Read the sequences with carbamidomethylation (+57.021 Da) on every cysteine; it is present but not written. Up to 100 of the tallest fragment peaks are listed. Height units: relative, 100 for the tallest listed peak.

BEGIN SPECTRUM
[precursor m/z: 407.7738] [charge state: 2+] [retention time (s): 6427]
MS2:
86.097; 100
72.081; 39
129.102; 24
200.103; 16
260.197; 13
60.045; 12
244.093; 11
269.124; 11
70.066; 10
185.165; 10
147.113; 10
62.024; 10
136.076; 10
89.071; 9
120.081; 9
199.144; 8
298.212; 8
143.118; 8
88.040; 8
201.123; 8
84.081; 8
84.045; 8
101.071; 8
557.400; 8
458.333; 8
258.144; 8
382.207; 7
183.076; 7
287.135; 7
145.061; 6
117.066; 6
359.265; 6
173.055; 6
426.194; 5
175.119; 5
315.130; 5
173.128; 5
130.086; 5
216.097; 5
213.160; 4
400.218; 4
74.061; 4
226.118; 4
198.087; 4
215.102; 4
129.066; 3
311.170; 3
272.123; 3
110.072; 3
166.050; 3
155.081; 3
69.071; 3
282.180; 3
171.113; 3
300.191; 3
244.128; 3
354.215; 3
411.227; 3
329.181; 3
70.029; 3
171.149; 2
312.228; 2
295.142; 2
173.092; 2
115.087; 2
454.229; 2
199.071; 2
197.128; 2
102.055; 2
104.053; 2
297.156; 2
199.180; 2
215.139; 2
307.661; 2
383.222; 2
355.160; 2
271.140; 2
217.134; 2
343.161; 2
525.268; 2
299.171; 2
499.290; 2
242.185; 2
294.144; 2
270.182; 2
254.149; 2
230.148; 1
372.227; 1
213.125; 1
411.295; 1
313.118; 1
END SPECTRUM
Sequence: SGIVVVLK
Posterior probability: 99%
Matched intensity: 46%
Backbone bonds with an ion: 6 of 7
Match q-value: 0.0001
Order not shown by the fragments: S1-G2
Fragment ions: 60.045 = a1+ | 72.081 = immonium V | 84.081 = immonium K-NH3 | 86.097 = immonium L/I | 117.066 = a2+ | 129.102 = y1-H2O+ | 130.086 = y1-NH3+ | 145.061 = b2+ | 147.113 = y1+ | 230.148 = a3+ | 242.185 = y2-H2O+ | 258.144 = b3+ | 260.197 = y2+ | 270.182 = int GIV | 298.212 = int VVV | 312.228 = int IVV | 359.265 = y3+ | 411.295 = int IVVV | 458.333 = y4+ | 557.400 = y5+

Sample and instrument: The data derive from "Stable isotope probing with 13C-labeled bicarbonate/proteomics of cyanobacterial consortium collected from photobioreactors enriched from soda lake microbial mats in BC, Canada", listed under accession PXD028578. Recorded for this sample: organism: cyanobacterial consortium (Candidatus Phormidium alkaliphilum with heterotrophic bacteria); material: cell pellet; treatment: 13C-bicarbonate (2% 13C); setting: stirred photobioreactor, 16:8 h light:dark. The peptides come from proteins digested with trypsin. These are HCD spectra acquired on Q Exactive.